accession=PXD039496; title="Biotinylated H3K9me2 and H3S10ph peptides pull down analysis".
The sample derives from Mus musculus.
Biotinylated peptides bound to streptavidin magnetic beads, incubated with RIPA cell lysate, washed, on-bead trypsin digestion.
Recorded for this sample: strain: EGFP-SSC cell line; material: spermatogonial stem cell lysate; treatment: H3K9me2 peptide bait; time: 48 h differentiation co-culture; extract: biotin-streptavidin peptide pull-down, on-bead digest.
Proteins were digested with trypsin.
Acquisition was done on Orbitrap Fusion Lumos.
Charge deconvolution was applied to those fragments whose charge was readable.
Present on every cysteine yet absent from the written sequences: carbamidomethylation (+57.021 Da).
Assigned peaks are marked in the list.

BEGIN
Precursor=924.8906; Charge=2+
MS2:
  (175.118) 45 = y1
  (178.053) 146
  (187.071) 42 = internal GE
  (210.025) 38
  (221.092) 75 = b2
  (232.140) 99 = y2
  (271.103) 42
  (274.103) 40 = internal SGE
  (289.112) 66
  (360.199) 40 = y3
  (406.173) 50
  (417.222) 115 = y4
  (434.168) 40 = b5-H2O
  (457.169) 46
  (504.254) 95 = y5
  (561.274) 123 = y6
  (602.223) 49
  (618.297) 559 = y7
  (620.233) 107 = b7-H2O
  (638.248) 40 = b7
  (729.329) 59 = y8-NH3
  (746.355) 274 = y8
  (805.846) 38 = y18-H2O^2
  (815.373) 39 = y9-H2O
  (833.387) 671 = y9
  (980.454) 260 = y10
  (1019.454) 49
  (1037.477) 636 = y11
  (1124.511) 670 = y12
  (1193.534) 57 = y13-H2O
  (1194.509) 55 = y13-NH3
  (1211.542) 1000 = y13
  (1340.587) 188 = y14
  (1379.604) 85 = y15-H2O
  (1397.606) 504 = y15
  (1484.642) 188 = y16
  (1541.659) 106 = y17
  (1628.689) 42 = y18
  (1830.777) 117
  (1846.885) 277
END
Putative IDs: {"YGSGSGESSGFSQGGSGQGR": 0.99}
PTMs: none | Molecular formula: C73H109N25O32 | Theoretical neutral mass: 1847.7670 Da | Precursor mass error: -0.2 ppm | Intensity explained: 88% | Bond coverage: 18 of 19 | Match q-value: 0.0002 | From protein: Hornerin (Hrnr, Q8VHD8) | Taxon: Mus musculus